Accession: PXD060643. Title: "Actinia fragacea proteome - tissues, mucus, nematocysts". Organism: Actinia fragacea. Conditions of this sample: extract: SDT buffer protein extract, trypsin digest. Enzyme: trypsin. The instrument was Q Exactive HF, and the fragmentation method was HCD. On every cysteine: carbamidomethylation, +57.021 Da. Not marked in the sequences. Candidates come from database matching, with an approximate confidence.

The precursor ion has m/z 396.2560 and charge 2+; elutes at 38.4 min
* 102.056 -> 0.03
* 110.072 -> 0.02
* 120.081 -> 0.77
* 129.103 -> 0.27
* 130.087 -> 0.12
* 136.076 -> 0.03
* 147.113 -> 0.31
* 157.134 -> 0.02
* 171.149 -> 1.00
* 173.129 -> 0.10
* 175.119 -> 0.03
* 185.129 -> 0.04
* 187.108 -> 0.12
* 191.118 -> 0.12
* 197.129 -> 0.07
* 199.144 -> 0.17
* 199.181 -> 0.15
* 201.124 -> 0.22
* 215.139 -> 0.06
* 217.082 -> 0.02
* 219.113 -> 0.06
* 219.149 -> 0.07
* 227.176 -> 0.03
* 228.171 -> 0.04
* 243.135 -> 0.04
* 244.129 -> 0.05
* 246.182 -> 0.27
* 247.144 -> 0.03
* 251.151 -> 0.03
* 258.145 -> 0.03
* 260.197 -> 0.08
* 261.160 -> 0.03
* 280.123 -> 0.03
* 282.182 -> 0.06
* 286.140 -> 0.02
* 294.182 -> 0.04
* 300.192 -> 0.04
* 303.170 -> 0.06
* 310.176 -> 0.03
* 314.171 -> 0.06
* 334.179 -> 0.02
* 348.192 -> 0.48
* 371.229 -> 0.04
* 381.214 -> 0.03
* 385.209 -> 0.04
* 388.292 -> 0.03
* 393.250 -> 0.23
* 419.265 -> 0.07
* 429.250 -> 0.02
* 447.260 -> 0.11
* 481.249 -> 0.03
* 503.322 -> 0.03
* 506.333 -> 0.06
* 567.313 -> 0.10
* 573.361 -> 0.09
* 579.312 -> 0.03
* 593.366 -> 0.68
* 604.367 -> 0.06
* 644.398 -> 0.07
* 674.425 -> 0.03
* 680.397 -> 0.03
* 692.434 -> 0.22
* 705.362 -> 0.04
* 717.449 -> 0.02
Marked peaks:
147.113: y(1)
246.182: y(2)
393.250: y(3)
506.333: y(4)
593.366: y(5)
692.434: y(6)
199.144: b(2)
129.103: y(1)-H2O
130.087: y(1)-NH3
228.171: y(2)-H2O
674.425: y(6)-H2O
171.149: a(2)
173.129: int. SL-CO
187.108: int. VS
201.124: int. SL
219.149: int. FV-CO
247.144: int. FV
261.160: int. LF
282.182: int. VSL-H2O
300.192: int. VSL
348.192: int. SLF
447.260: int. VSLF
120.081: imm(F)
Proposed peptide: VVSLFVK - 0.99
Elemental formula: C39H66N8O9
Calculated monoisotopic mass: 790.4953 Da
Precursor mass error: +2.7 ppm
Matched intensity: 74%
Cleavages seen: 6 of 6
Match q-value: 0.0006
Looks chimeric with: IIEDLTDKLK (3+, m/z 396.57): b(2) 227.176, y(2) 260.197, y(3) 388.292, y(4) 503.322, y(5) 604.367, y(6) 717.449